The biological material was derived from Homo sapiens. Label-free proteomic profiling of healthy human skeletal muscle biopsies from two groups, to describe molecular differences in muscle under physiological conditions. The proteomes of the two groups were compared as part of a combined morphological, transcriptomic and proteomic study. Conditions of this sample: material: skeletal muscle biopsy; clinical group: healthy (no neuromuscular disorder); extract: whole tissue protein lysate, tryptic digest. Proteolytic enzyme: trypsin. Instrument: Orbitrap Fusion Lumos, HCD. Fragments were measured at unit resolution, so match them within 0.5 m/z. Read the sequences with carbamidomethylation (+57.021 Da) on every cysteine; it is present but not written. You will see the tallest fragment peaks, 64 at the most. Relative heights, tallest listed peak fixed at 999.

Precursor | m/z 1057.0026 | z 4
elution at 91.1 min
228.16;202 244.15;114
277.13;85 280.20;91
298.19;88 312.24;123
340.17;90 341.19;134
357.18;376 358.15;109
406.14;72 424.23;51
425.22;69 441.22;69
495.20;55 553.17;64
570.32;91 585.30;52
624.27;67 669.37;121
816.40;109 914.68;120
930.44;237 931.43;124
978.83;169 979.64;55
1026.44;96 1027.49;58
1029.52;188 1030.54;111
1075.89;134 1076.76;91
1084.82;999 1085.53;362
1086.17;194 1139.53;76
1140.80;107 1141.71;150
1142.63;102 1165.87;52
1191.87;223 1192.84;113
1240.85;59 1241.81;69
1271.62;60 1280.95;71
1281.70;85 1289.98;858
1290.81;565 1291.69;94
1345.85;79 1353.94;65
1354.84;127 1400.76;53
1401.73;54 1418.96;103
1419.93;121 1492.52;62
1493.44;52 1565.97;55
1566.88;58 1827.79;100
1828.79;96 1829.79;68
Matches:
* LNEIDFYEAFM[+15.9949]EEPVTIPDKPNSEEEIVNFVEEHR, strong
Modifications: oxidation on M11 | Molecular formula: C188H278N44O65S | Calculated mass: 4223.9521 Da | Precursor mass error: +6.9 ppm | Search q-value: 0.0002
Ion assignments:
228.16,b2+
312.24,y2+
340.17,b3-NH3+
357.18,b3+
358.15,b3+ isotope
424.23,y3-NH3+
441.22,y3+
553.17,y4-NH3+
570.32,y4+
585.30,b5+
669.37,y5+
816.40,y6+
914.68,y15++
930.44,y7+
931.43,y7+ isotope
978.83,y16++
1029.52,y8+
1030.54,y8+ isotope
1084.82,y18++
1142.63,y9+
1191.87,y20++
1271.62,y10+
1289.98,y22++
1400.76,y11+
1401.73,y11+ isotope
1418.96,y24++
1492.52,y25++
1565.97,y26++
1827.79,y15+
1828.79,y15+ isotope